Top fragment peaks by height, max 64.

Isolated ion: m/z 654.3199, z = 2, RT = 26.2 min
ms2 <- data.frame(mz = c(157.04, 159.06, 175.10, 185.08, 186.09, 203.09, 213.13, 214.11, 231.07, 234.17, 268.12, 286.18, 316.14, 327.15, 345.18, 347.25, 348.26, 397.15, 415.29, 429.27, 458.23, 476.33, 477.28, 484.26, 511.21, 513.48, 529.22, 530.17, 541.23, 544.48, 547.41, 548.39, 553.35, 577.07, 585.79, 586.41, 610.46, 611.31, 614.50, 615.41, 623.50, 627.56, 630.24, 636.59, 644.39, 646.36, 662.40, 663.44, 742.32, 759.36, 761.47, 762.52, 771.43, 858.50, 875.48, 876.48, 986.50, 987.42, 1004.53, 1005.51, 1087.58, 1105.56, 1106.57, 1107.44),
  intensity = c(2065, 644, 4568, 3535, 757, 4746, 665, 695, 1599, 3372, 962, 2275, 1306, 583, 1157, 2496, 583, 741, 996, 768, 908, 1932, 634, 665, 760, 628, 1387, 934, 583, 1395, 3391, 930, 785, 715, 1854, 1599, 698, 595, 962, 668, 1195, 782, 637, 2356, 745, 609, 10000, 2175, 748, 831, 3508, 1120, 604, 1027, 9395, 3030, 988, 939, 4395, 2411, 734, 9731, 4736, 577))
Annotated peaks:
ion	m/z
y2	234.17
y3	347.25
y4	476.33
y5	547.41
y6	662.40
y7	761.47
y8	875.48
y9	1004.53
y10	1105.56
y10^2	553.35
b2	203.09
b6	646.36
y4-18	458.23
y6-18	644.39
y8-17	858.50
y8-18^2	429.27
y9-18	986.50
y10-18	1087.58
y10-18^2	544.48
b2-18	185.08
b3-18	286.18
b4-18	415.29
b5-18	529.22
a2	175.10
y4 13C	477.28
y5 13C	548.39
y6 13C	663.44
y7 13C	762.52
y8 13C	876.48
y9 13C	1005.51
y10 13C	1106.57
Match: TTTENVDAELSK (99%)
Modifications: none | Precursor error: +0.0 ppm | Explained intensity: 74% | Backbone bonds with an ion: 9 of 11 | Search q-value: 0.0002 | Precursor neutral mass: 1306.625 Da | Residues whose order the peaks leave open: S11-K12

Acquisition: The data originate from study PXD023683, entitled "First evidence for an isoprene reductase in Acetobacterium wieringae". Sample conditions: organism: enrichment culture (Acetobacterium wieringae and Comamonas sp.); material: cells; medium: H2/bicarbonate minimal medium; treatment: no isoprene; time: 10 days. The peptides result from digestion with trypsin. Spectra from Orbitrap Fusion Lumos, fragmentation method HCD. Fragment masses are of low resolution, good to about 0.5 m/z.